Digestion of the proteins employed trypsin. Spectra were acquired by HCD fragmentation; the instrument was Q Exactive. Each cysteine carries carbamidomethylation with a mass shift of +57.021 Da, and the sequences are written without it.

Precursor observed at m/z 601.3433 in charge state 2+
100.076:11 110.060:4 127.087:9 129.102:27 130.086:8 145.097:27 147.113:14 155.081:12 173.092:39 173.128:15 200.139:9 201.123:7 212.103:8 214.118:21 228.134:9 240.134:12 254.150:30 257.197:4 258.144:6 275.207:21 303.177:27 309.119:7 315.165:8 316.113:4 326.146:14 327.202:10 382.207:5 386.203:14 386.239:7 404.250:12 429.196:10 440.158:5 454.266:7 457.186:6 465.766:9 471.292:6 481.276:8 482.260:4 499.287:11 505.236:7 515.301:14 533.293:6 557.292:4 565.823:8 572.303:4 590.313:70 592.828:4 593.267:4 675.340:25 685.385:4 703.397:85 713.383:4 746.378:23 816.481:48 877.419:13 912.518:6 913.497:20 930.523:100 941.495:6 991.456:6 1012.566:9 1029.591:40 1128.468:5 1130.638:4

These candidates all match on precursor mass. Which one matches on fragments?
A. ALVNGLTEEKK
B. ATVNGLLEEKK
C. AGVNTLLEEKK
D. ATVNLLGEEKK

D

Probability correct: 99%
What each peak is: [(147.11, "y1 +K"), (275.21, "y2 +K"), (404.25, "y3 +E"), (533.29, "y4 +E"), (590.31, "y5 +G"), (703.40, "y6 +L"), (816.48, "y7 +L"), (930.52, "y8 +N"), (465.77, "y8(2+)"), (1029.59, "y9 +V"), (515.30, "y9(2+)"), (1130.64, "y10 +T"), (565.82, "y10(2+)"), (173.09, "b2 +AT"), (386.20, "b4 +VN"), (499.29, "b5 +L"), (129.10, "y1-H2O"), (130.09, "y1-NH3"), (257.20, "y2-H2O"), (386.24, "y3-H2O"), (572.30, "y5-H2O"), (685.39, "y6-H2O"), (912.52, "y8-H2O"), (913.50, "y8-NH3"), (1012.57, "y9-NH3"), (155.08, "b2-H2O"), (254.15, "b3-H2O"), (481.28, "b5-H2O"), (482.26, "b5-NH3"), (145.10, "a2"), (471.29, "a5"), (592.83, "precursor-NH3(2+)"), (173.13, "internal-TV-CO"), (200.14, "internal-NL-CO"), (201.12, "internal-TV"), (214.12, "internal-VN"), (228.13, "internal-NL"), (240.13, "internal-EK-H2O"), (258.14, "internal-EK"), (315.17, "internal-TVN"), (316.11, "internal-GEE"), (327.20, "internal-VNL"), (429.20, "internal-LGEE")]